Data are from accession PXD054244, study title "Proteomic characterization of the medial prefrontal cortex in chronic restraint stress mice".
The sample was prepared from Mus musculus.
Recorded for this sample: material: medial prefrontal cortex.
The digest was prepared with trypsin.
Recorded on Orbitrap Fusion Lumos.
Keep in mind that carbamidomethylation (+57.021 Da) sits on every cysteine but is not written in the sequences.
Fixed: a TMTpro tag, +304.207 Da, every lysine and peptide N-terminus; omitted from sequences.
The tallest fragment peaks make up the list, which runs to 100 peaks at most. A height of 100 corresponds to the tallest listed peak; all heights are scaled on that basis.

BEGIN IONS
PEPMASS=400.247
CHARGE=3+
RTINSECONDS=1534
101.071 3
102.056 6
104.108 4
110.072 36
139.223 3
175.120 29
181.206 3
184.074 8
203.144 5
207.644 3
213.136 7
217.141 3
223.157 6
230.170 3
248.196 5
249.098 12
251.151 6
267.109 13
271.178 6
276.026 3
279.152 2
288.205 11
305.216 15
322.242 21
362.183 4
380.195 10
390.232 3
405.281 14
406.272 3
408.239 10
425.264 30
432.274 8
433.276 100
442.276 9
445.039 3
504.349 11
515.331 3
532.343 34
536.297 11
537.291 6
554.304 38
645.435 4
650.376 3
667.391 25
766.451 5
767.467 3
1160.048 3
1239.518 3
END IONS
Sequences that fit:
1) QVLEHIR, near certain
Cleavages seen: 6 of 6 | Protein match: Ribosomal protein S6 kinase alpha-5 (Rps6ka5, Q8C050) | Taxon: Mus musculus | Measured neutral mass: 1197.719 Da
Annotation: 101.071 (Imm-Q); 102.056 (Imm-E); 110.072 (Imm-H); 175.120 (y1); 213.136 (y3++); 223.157 (int. HI-CO); 249.098 (int. EH-H2O); 251.151 (int. HI); 267.109 (int. EH); 271.178 (y2-NH3); 288.205 (y2); 305.216 (whole tag); 362.183 (int. LEH-H2O); 380.195 (int. LEH); 405.281 (a1); 408.239 (y3-NH3); 425.264 (y3); 433.276 (b1); 504.349 (a2); 532.343 (b2); 536.297 (y4-H2O); 554.304 (y4); 645.435 (b3); 667.391 (y5)